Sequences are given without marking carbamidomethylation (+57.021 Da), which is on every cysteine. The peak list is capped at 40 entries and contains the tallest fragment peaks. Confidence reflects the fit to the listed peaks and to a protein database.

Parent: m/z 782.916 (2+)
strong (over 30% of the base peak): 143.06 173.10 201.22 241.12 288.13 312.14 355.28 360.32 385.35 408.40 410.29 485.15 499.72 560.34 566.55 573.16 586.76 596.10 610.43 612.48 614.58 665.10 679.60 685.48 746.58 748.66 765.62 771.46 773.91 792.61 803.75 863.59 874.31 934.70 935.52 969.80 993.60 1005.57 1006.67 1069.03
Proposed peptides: {"SIEETAAAILDLYR": "very high"}
PTMs: none
Formula: C69H113N17O24
Calculated monoisotopic mass: 1563.8144 Da
Intensity explained: 33%
Cleavages seen: 7 of 13
Protein match: Putative pyruvate, phosphate dikinase regulatory protein (BK022_14095, A0A1S1P4X5)
Taxon: Methylorubrum extorquens
Order not shown by the fragments: S1-I2, E3-T5, D11-R14
Peaks accounted for:
* 566.55 = y4
* 679.60 = y5
* 792.61 = y6
* 863.59 = y7
* 934.70 = y8
* 1005.57 = y9
* 201.22 = b2
* 560.34 = b5
* 773.91 = precursor-H2O²⁺
* 935.52 = y8 M+1

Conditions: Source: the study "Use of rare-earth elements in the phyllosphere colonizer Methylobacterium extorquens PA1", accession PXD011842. The biological material was derived from Methylorubrum extorquens PA1. Sample conditions: strain: PA1; material: bacterial cells. Proteolysis: trypsin. Instrument: Orbitrap Fusion, HCD. Fragment m/z values are accurate only to about 0.5.